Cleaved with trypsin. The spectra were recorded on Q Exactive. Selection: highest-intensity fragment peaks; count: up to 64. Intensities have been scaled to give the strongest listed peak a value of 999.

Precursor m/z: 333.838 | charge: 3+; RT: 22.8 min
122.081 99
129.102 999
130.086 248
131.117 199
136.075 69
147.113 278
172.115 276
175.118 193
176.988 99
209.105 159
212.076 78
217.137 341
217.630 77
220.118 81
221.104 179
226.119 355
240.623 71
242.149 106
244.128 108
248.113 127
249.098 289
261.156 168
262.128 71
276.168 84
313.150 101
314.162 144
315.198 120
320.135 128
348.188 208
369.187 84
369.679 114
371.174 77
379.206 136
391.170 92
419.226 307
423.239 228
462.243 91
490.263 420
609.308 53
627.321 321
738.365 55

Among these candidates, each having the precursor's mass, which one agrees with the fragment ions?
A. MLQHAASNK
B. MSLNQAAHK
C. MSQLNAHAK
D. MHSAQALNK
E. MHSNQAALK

MLQHAASNK, option A. Number of matched b and y ions: 7 for A, 1 for B, 1 for C, 2 for D and 1 for E.

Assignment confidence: 0.99
Assignments:
129.102 y1-18
130.086 y1-17
147.113 y1
217.137 a2
244.128 y2-17
261.156 y2
314.162 y6(2+)
348.188 y3
369.187 y7-18(2+)
369.679 y7-17(2+)
379.206 internal LQH
419.226 y4
490.263 y5
609.308 y6-18
627.321 y6